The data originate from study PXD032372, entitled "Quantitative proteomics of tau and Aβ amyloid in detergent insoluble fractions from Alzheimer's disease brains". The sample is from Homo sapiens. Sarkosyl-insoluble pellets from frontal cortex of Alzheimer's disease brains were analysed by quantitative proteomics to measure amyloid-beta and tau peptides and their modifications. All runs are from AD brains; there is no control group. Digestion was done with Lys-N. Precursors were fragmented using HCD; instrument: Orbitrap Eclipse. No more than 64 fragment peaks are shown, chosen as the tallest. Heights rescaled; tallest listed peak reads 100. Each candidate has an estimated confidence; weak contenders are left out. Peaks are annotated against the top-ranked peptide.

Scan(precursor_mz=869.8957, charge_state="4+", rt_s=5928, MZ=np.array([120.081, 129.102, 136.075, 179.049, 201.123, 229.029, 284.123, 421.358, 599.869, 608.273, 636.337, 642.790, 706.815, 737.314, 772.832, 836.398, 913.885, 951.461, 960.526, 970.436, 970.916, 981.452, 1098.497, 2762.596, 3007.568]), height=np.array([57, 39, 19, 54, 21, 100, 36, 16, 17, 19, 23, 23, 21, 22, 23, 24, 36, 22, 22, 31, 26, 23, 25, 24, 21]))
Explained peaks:
y1	179.049
y5	608.273
y6	737.314
y7	836.398
y9	1098.497
b12++	706.815
b16++	913.885
b17++	970.436
internal PAD	284.123
immonium F	120.081
Interpretation: KSHC(cam)IAEVENDEMPADLPSLAADFVESKDVC(cam)
Certainty: strong
Not ruled out: none
Modified residues: carbamidomethylation on C4 and carbamidomethylation on C31 | Mass error: -1.3 ppm | Bond coverage: 8 of 30 | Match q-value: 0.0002 | Organism: Homo sapiens | Observed mass: 3475.554 Da | Order not shown by the fragments: K1-E12, M13-D16, P18-A22, D23-F24, S27-V30